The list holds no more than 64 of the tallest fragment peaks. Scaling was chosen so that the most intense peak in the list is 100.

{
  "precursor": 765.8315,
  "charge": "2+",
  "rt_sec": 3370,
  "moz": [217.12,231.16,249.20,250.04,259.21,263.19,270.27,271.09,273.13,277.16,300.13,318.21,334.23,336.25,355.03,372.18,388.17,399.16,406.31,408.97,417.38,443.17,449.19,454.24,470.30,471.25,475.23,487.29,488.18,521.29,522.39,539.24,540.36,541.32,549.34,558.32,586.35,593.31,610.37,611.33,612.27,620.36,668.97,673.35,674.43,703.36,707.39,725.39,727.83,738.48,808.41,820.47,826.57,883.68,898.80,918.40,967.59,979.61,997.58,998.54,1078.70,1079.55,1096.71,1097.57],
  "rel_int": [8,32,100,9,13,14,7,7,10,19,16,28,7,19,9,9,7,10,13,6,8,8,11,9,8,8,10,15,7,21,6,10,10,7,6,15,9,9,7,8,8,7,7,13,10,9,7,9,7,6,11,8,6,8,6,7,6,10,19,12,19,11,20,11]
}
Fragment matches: {"y3 +STE": 336.25, "b2 +EF": 277.16, "b4 +FD": 539.24, "b5 +A": 610.37, "b6 +D": 725.39, "b7 +T": 826.57, "b8 +G": 883.68, "b9 +N": 997.58, "b10 +V": 1096.71, "y2-H2O": 231.16, "y3-H2O": 318.21, "y4-H2O": 417.38, "b2-H2O": 259.21, "b3-H2O": 406.31, "b4-H2O": 521.29, "b6-H2O": 707.39, "b7-H2O": 808.41, "b9-H2O": 979.61, "y2 or a2": 249.20, "b4-H2O isotope": 522.39, "b9 isotope": 998.54, "b10 isotope": 1097.57}
Interpretation: EFFDADTGNVVSTE
Match confidence: very strong
Alternatives: -
Modified residues: none | Molecular formula: C66H95N15O27 | Precursor error: -2.4 ppm | Share of listed intensity explained: 50% | Bonds covered: 9 of 13 | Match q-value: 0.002 | Observed mass: 1529.648 Da | Specificity: one end was not made by the enzyme | Order taken from the database: E1-F2, F3-D4, S12-E14

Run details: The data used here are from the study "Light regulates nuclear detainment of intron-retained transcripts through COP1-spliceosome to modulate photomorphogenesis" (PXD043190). This sample is of Arabidopsis thaliana origin. Sample details: genotype: DCS4 overexpression (Flag tag); treatment: immunoprecipitation bait DCS4 (Flag tag). Proteins were proteolysed with trypsin. Measured on Orbitrap Fusion (HCD). Fragment masses are of low resolution, good to about 0.5 m/z.